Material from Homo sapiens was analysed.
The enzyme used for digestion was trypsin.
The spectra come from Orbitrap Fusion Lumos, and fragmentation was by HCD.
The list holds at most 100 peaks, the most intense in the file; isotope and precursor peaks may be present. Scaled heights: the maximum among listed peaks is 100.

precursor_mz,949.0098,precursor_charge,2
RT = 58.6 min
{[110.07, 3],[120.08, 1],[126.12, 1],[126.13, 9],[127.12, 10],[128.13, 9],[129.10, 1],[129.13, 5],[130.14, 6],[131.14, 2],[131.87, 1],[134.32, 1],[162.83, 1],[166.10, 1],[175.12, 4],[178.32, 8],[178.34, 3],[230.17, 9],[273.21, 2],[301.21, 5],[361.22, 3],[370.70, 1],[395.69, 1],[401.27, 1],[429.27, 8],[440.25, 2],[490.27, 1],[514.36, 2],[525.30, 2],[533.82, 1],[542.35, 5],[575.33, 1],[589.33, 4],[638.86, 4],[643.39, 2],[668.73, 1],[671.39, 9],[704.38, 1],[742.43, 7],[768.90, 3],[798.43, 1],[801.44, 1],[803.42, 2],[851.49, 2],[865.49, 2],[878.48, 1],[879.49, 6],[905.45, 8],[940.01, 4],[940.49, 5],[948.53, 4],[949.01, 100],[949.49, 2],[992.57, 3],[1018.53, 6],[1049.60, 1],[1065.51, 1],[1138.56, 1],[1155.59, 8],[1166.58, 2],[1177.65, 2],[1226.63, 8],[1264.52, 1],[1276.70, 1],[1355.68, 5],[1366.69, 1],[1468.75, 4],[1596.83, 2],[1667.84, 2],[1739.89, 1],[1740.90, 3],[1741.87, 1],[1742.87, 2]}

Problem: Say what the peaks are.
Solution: 110.07: immonium H, 126.12: tag reporter, 126.13: tag reporter, 127.12: tag reporter, 128.13: tag reporter, 129.13: tag reporter, 130.14: tag reporter, 131.14: tag reporter, 175.12: y1+, 230.17: intact tag, 273.21: a1+, 301.21: b1+, 361.22: y3+, 401.27: a2+, 429.27: b2+, 490.27: y4+, 514.36: a3+, 525.30: b8++, 542.35: b3+, 589.33: b9++, 638.86: b10++, 643.39: a4+, 671.39: b4+, 704.38: b11++, 742.43: b5+, 768.90: b12++, 803.42: b13-H2O++, 851.49: a6+, 879.49: b6+, 905.45: y8+, 940.01: parent-H2O++, 940.49: parent-NH3++, 949.01: parent++, 992.57: b7+, 1018.53: y9+, 1049.60: b8+, 1138.56: y10-NH3+, 1155.59: y10+, 1177.65: b9+, 1226.63: y11+, 1355.68: y12+, 1468.75: y13+, 1596.83: y14+

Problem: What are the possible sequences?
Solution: {"[+229.1629]-AQLEAHLGQVMESVR": "99%"}